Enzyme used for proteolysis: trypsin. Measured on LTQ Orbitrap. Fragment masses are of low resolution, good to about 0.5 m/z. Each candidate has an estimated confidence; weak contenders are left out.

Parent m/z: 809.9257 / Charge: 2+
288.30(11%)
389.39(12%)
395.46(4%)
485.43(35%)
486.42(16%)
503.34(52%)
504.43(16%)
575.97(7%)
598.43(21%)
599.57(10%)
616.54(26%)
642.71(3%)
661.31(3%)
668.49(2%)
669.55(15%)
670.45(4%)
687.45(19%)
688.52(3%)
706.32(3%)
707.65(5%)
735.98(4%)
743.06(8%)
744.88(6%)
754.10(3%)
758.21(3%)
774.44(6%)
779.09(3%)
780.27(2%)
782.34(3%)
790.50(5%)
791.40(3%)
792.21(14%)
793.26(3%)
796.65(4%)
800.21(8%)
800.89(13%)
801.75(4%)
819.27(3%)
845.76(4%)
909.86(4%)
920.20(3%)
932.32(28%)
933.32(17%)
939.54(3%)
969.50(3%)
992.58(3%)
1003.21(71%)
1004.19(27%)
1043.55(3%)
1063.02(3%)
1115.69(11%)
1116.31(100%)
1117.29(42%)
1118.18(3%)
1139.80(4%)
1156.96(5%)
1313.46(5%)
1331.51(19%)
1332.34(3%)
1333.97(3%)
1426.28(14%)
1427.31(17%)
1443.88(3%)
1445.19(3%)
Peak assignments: 288.30 is y2 +IR; 389.39 is y3 +T; 503.34 is y4 +N; 616.54 is y5 +I; 687.45 is y6 +A; 1043.55 is y9 +DQL; 819.27 is b7; 932.32 is b8 +L; 1003.21 is b9 +A; 1116.31 is b10 +I; 1331.51 is b12 +NT; 485.43 is y4-H2O; 598.43 is y5-H2O; 669.55 is y6-H2O; 1139.80 is y10-NH3; 800.89 is p-H2O 2+; 504.43 is y4 iso1; 599.57 is y5-H2O iso1; 688.52 is y6 iso1; 933.32 is b8 iso1; 1004.19 is b9 iso1; 1117.29 is b10 iso1; 1332.34 is b12 iso1
Call: [Acetyl]-AYGEIDQLAINTIR (confidence 99%)
Mods: acetylation on the N-terminus
Formula: C71H115N19O24
Calculated mass: 1617.8362 Da
Error: +0.4 ppm
Bond coverage: 7 of 13
Protein match: Transketolase (LEL_09382, A0A168C0V2)
Observed mass: 1617.837 Da
Order not shown by the fragments: A1-I5, D6-Q7, I13-R14